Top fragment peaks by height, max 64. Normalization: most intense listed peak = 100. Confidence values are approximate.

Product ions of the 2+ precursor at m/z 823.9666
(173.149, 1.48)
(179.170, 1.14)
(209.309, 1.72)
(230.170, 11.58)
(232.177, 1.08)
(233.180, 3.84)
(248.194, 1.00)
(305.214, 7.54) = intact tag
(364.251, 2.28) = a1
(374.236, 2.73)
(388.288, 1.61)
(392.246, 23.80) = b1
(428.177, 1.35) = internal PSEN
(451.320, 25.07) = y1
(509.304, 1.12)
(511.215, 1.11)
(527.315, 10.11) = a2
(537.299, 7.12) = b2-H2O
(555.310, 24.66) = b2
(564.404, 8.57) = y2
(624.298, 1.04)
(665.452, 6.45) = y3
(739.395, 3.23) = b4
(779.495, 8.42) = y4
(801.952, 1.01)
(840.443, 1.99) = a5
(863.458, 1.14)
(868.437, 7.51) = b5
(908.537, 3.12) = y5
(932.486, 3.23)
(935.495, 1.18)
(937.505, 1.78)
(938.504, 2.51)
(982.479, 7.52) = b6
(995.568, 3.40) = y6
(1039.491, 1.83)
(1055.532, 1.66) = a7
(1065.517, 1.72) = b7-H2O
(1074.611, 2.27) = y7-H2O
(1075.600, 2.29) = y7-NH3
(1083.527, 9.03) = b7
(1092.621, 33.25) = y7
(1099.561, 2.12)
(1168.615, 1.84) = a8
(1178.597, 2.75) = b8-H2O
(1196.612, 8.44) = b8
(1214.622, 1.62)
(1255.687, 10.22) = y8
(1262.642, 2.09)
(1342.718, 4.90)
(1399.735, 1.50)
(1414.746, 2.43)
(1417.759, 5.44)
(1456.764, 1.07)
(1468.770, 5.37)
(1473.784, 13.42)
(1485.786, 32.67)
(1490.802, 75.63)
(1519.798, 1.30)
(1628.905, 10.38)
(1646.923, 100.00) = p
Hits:
1. (tmtpro)-SYPSENTLK(tmtpro) [0.99]
Modifications: a TMTpro tag on the N-terminus and a TMTpro tag on K9; Molecular formula: C61[13C]14H121N13[15N]4O23; Calculated mass: 1645.9172 Da; Intensity explained: 62%; Backbone bonds with an ion: 8 of 8; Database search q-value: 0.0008; Measured neutral mass: 1645.919 Da; Peptide ends: one end was not made by the enzyme

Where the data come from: Species: Python bivittatus. Sample details: material: heart ventricle tissue; mixed: pooled feeding timepoints (TMT multiplex). Proteins were subjected to digestion with trypsin. Instrument = Q Exactive HF-X. Processing: isotope clusters collapsed and converted to charge 1; other peaks left as measured.